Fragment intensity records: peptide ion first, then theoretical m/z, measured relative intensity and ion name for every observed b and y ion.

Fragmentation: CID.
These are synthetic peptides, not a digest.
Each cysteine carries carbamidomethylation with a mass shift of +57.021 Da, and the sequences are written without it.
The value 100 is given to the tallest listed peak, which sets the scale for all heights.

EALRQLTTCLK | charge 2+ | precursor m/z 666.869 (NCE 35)
260.197 [19] "y2",
406.735 [4] "b7^2",
420.228 [37] "y3",
470.272 [22] "b4",
510.287 [15] "y8^2",
521.275 [56] "y4",
537.274 [11] "b9^2",
566.829 [19] "y9^2",
593.816 [7] "b10^2",
598.331 [11] "b5",
602.348 [100] "y10^2",
622.323 [70] "y5",
711.415 [63] "b6",
735.407 [19] "y6",
812.462 [52] "b7",
863.466 [19] "y7",
913.510 [52] "b8",
1019.567 [11] "y8",
1073.541 [67] "b9",
1132.651 [4] "y9",
1186.625 [96] "b10",
1203.688 [7] "y10"

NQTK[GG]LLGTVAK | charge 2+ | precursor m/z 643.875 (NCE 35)
218.150 [8] "y2",
243.109 [21] "b2",
294.689 [1] "y6^2",
317.218 [11] "y3",
344.156 [10] "b3",
418.266 [15] "y4",
472.300 [3] "y8^2",
475.287 [84] "y5",
522.824 [24] "y9^2",
535.304 [3] "b9^2",
570.822 [5] "b10^2",
586.294 [13] "b4",
586.854 [100] "y10^2",
588.372 [49] "y6",
699.378 [11] "b5",
701.456 [55] "y7",
812.462 [33] "b6",
869.484 [7] "b7",
943.594 [34] "y8",
970.532 [6] "b8",
1044.641 [67] "y9",
1069.600 [12] "b9",
1140.637 [11] "b10"

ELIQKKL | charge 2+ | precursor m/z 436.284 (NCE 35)
132.102 [9] "y1",
243.134 [43] "b2",
258.679 [4] "y4^2",
260.197 [28] "y2",
306.689 [9] "b5^2",
315.221 [44] "y5^2",
356.218 [16] "b3",
370.737 [100] "b6^2",
371.763 [87] "y6^2",
388.292 [44] "y3",
484.277 [12] "b4",
516.350 [48] "y4",
612.372 [12] "b5",
629.434 [83] "y5",
740.466 [29] "b6",
742.519 [7] "y6"

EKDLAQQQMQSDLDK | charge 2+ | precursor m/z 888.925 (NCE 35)
262.140 [14] "y2",
373.172 [14] "b3",
375.224 [43] "y3",
482.724 [7] "y8^2",
486.256 [14] "b4",
490.251 [21] "y4",
557.293 [14] "b5",
577.283 [71] "y5",
646.301 [14] "y11^2",
685.352 [29] "b6",
702.843 [7] "y12^2",
705.341 [36] "y6",
758.359 [7] "b13^2",
760.357 [21] "y13^2",
813.410 [29] "b7",
815.872 [21] "b14^2",
824.404 [100] "y14^2",
836.382 [71] "y7",
941.469 [7] "b8",
964.440 [50] "y8",
1072.509 [14] "b9",
1092.499 [79] "y9",
1200.568 [36] "b10",
1220.558 [79] "y10",
1287.600 [14] "b11",
1291.595 [86] "y11",
1402.627 [50] "b12",
1404.679 [50] "y12",
1515.711 [21] "b13",
1519.706 [36] "y13",
1630.738 [36] "b14"

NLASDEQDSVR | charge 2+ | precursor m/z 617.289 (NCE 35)
175.119 [2] "y1",
228.134 [26] "b2",
274.187 [3] "y2",
299.171 [20] "b3",
361.219 [8] "y3",
386.203 [6] "b4",
468.207 [2] "y8^2",
476.246 [10] "y4",
501.230 [6] "b5",
503.725 [9] "y9^2",
560.267 [10] "y10^2",
604.305 [7] "y5",
630.273 [3] "b6",
733.348 [12] "y6",
758.332 [3] "b7",
848.374 [24] "y7",
873.358 [4] "b8",
935.406 [86] "y8",
1006.444 [100] "y9",
1059.459 [6] "b10"

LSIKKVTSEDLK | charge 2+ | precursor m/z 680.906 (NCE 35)
201.123 [2] "b2",
260.197 [35] "y2",
314.207 [1] "b3",
375.224 [9] "y3",
385.760 [1] "b7^2",
429.276 [1] "b8^2",
442.302 [6] "b4",
460.258 [3] "y8^2",
493.798 [3] "b9^2",
504.266 [6] "y4",
524.306 [29] "y9^2",
551.311 [19] "b10^2",
570.397 [19] "b5",
580.848 [19] "y10^2",
591.298 [21] "y5",
607.853 [27] "b11^2",
624.364 [23] "y11^2",
669.466 [20] "b6",
692.346 [30] "y6",
770.513 [12] "b7",
791.415 [75] "y7",
857.545 [8] "b8",
919.509 [100] "y8",
986.588 [12] "b9",
1047.604 [22] "y9",
1101.615 [92] "b10",
1160.688 [4] "y10",
1214.699 [19] "b11"